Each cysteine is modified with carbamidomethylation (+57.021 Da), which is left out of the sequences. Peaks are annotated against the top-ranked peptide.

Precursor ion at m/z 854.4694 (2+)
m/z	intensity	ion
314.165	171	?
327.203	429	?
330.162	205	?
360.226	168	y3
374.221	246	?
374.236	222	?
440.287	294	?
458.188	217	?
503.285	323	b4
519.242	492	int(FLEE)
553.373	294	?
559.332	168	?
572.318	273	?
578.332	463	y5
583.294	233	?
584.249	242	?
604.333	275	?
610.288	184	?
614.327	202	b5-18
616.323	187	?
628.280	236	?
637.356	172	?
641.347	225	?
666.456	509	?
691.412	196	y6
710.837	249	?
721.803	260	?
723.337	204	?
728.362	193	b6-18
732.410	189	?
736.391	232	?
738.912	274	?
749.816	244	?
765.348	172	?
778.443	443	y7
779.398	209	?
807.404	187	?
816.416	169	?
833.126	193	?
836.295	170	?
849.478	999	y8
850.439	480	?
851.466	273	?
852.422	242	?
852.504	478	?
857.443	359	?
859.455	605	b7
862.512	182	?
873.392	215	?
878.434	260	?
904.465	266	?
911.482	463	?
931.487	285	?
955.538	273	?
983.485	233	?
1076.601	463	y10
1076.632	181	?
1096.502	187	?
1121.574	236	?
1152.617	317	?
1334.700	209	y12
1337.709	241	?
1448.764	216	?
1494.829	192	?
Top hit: LFLEENLASIFANVK [high]
Modified residues: none
Elemental formula: C80H126N18O23
Precursor error: -0.0 ppm
Backbone bonds with an ion: 8 of 14
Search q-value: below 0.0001
Probable co-eluting peptide: VINLILQYLSNSISK [z=2] - b3 327.20, b4 440.29, b5 553.37, b6 666.46, y8 911.48, y10 1152.62

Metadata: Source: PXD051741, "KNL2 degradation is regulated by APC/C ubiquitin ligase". Organism(s): Arabidopsis thaliana. Experimental condition: extract: IgG bead affinity purification, in-gel tryptic digest. Protein cleavage by trypsin. The instrument used was maXis.